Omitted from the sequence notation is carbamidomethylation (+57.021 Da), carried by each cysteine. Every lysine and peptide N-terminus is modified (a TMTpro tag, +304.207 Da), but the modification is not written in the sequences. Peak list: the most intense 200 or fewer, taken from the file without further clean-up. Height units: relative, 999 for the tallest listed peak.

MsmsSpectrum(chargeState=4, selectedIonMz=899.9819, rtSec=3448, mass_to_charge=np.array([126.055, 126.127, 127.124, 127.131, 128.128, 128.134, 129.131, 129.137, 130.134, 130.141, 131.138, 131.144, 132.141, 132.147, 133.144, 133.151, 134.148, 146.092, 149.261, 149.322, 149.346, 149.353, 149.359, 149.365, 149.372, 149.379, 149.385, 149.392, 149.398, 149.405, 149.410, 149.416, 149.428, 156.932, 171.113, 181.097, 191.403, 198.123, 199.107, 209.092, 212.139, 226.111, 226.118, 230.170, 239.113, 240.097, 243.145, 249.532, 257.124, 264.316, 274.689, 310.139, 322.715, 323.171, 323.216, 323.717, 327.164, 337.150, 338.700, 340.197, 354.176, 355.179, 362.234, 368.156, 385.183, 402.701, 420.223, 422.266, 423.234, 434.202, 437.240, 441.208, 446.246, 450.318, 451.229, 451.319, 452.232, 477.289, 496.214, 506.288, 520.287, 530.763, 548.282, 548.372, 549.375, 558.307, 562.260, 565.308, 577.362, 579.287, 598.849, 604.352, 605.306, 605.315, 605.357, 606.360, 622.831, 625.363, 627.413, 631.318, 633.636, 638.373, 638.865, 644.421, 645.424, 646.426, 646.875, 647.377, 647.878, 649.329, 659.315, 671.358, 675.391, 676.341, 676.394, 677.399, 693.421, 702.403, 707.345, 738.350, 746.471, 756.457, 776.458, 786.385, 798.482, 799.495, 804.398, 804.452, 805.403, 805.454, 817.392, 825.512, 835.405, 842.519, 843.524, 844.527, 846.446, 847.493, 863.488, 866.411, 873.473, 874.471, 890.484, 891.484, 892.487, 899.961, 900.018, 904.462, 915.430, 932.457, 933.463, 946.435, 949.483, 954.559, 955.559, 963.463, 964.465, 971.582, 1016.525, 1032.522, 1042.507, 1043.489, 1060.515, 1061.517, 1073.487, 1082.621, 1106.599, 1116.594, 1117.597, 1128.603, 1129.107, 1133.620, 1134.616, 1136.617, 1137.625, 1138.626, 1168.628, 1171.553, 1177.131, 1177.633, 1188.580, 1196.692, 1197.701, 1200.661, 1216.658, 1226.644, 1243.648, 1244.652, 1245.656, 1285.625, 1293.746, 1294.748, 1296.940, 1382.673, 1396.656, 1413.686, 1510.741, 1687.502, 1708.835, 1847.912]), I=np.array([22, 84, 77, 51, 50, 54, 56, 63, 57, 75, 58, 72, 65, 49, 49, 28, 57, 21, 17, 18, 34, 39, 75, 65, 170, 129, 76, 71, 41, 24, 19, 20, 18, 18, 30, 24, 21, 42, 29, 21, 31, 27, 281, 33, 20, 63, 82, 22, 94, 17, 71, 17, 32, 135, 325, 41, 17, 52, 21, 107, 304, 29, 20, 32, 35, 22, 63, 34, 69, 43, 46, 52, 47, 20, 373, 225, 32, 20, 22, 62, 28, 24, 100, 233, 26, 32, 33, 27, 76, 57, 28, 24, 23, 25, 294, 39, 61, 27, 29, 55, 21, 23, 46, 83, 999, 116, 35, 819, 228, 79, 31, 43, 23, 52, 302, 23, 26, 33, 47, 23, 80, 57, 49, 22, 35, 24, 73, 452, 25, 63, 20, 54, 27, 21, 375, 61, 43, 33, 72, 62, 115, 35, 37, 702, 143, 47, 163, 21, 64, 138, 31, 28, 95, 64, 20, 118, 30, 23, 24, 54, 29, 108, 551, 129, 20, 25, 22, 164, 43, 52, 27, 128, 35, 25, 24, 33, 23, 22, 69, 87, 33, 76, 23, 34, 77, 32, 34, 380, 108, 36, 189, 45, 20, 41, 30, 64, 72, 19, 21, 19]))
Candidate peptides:
- GSGVAQSPQQPPPQQQQQQPPQQPTPPK, 0.99
Elemental formula: C144[13C]14H252N42[15N]4O49
Monoisotopic mass: 3595.8992 Da
Mass error: -0.2 ppm
Matched intensity: 67%
Precursor neutral mass: 3595.898 Da
Order not fixed by the main ion series: S2-G3, P8-Q9, P12-Q19, P21-Q22
Ion assignments:
126.127 → reporter
127.124 → reporter
127.131 → reporter
128.128 → reporter
128.134 → reporter
129.131 → reporter
129.137 → reporter
130.134 → reporter
130.141 → reporter
131.138 → reporter
131.144 → reporter
132.141 → reporter
132.147 → reporter
133.144 → reporter
133.151 → reporter
134.148 → reporter
171.113 → int(VA)
181.097 → int(PT-H2O)
198.123 → int(PQ-CO)
199.107 → int(PT)
226.118 → int(PQ)
257.124 → int(QQ)
274.689 → y2++
323.171 → int(QPP)
323.216 → y3++
323.717 → y3++ M+1
327.164 → int(QPT)
354.176 → int(PQQ)
355.179 → int(PQQ) M+1
362.234 → b1+
385.183 → int(QQQ)
420.223 → int(QPPP)
422.266 → y5++
441.208 → int(QSPQ)
451.229 → int(PQQP)
451.319 → y1+
452.232 → int(PQQP) M+1
477.289 → y6-H2O++
506.288 → b3+
548.282 → int(PQQPP)
548.372 → y2+
549.375 → y2+ M+1
577.362 → a4+
579.287 → int(PPQQQ)
598.849 → y8++
605.357 → b4+
606.360 → b4+ M+1
627.413 → y3-H2O+
638.373 → y9-H2O++
638.865 → y9-NH3++
645.424 → y3+
646.426 → y3+ M+1
647.377 → y9++
647.878 → y9++ M+1
649.329 → int(PPQQPT)
676.341 → int(PPPQQQ)
676.394 → b5+
677.399 → b5+ M+1
702.403 → y10-H2O++
707.345 → int(PPQQQQ)
738.350 → int(PQQQQQ)
746.471 → y4+
776.458 → a6+
804.452 → b6+
805.454 → b6+ M+1
825.512 → y5-H2O+
843.524 → y5+
844.527 → y5+ M+1
863.488 → a7+
873.473 → b7-H2O+
874.471 → b7-H2O+ M+1
891.484 → b7+
892.487 → b7+ M+1
954.559 → y6-NH3+
955.559 → y6-NH3+ M+1
971.582 → y6+
1082.621 → y7-NH3+
1116.594 → b9+
1117.597 → b9+ M+1
1128.603 → y17++
1129.107 → y17++ M+1
1168.628 → y18-NH3++
1177.131 → y18++
1177.633 → y18++ M+1
1196.692 → y8+
1197.701 → y8+ M+1
1216.658 → a10+
1226.644 → b10-H2O+
1244.652 → b10+
1245.656 → b10+ M+1
1293.746 → y9+
1294.748 → y9+ M+1

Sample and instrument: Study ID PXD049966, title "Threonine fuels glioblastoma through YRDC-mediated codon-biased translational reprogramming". Sample organism: Homo sapiens. The sample: strain: GSC456; material: glioblastoma stem cells; health: glioblastoma; fraction: 04. Digestion was done with trypsin. How were the spectra acquired? On Orbitrap Fusion Lumos, using HCD.